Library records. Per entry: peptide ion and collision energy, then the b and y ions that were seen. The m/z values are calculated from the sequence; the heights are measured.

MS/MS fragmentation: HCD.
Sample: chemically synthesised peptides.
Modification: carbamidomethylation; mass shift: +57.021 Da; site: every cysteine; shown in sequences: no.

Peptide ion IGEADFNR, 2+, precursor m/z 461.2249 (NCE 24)
171.113 260 b2
175.119 20 y1
276.132 10 y4 2+
289.162 60 y2
300.155 120 b3
371.193 40 b4
376.172 20 y6 2+
436.230 130 y3
486.219 20 b5
551.257 190 y4
622.294 370 y5
751.337 300 y6
808.358 999 y7

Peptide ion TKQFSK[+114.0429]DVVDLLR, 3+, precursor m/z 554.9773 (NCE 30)
175.119 150 y1
230.150 220 b2
288.203 70 y2
308.195 20 y5 2+
358.208 120 b3
401.287 260 y3
417.727 20 b6 2+
475.241 150 b7 2+
505.277 110 b4
516.314 769 y4
524.775 110 b8 2+
536.311 90 y8 2+
574.309 40 b9 2+
579.828 80 y9 2+
592.309 50 b5
615.382 999 y5
653.362 50 y10 2+
714.451 240 y6
717.391 569 y11 2+
781.438 50 y12 2+
829.478 310 y7
834.447 30 b6
949.474 100 b7
1048.542 70 b8
1071.616 10 y8
1158.648 20 y9

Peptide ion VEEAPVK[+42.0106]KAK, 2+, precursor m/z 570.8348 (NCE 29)
147.113 50 y1
218.150 50 y2
229.118 719 b2
346.245 70 y3
356.739 200 y6 2+
358.161 370 b3
392.258 110 y7 2+
429.198 140 b4
456.779 230 y8 2+
516.350 80 y4
521.301 310 y9 2+
615.419 30 y5
712.472 999 y6
783.509 410 y7
795.425 20 b7
912.551 669 y8
994.557 30 b9
1041.594 120 y9

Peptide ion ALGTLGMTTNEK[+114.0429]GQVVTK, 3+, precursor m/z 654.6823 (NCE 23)
147.113 40 y1
185.128 180 b2
242.150 60 b3
248.160 50 y2
343.198 60 b4
347.229 30 y3
456.282 30 b5
558.804 30 y9 2+
609.328 20 y10 2+
631.377 80 y6
659.852 60 y11 2+
725.372 60 y12 2+
753.883 410 y13 2+
810.425 270 y14 2+
860.949 110 y15 2+
873.515 20 y7
889.459 999 y16 2+
946.001 30 y17 2+
1217.648 30 y10

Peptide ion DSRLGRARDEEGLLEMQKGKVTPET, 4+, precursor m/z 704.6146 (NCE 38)
120.066 629 y1
203.066 70 b2
249.108 110 y2
343.191 90 b6 2+
346.161 999 y3
359.167 130 b3
429.213 130 b11 3+
447.209 180 y4
448.220 330 b12 3+
456.760 320 b8 2+
485.915 420 b13 3+
514.273 490 b9 2+
523.609 360 b14 3+
566.624 909 b15 3+
610.304 210 b16 3+
635.315 70 y17 3+
643.316 190 b11 2+
652.990 160 b17 3+
671.827 290 b12 2+
674.372 70 y6
687.349 80 y18 3+
695.688 130 b18 3+
714.696 150 b19 3+
728.369 430 b13 2+
731.393 260 y7
756.411 90 b7
757.394 240 b20 3+
784.911 230 b14 2+
790.417 170 b21 3+
824.099 240 b22 3+
849.432 789 b15 2+
859.488 240 y8
899.464 120 b24 3+
914.952 150 b16 2+
978.981 190 b17 2+
1071.540 110 b19 2+